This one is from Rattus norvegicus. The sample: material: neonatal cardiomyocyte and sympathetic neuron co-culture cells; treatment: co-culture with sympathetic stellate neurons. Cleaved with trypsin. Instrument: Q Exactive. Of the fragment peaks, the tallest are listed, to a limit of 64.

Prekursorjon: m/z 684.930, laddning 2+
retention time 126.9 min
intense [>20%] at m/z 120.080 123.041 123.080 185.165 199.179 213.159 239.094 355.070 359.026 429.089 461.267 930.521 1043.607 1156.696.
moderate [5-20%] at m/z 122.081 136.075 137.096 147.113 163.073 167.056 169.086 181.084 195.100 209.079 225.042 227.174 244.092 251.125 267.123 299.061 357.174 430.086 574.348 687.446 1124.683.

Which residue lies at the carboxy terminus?
The residue is lysine (K).

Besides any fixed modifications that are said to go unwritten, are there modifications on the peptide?
No, none to report.

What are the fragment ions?
y1 at 147.113, y4 at 461.267, y5 at 574.348, y6 at 687.446, y8 at 930.521, y9 at 1043.607, y10 at 1156.696, b2 at 213.159, a2 at 185.165, int. LI-CO at 199.179, int. LI at 227.174, int. DQ at 244.092, int. LDQ at 357.174

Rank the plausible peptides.
* VLILDQLLNSIK (confidence 90%)

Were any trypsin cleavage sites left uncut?
It has none.

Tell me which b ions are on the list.
b2.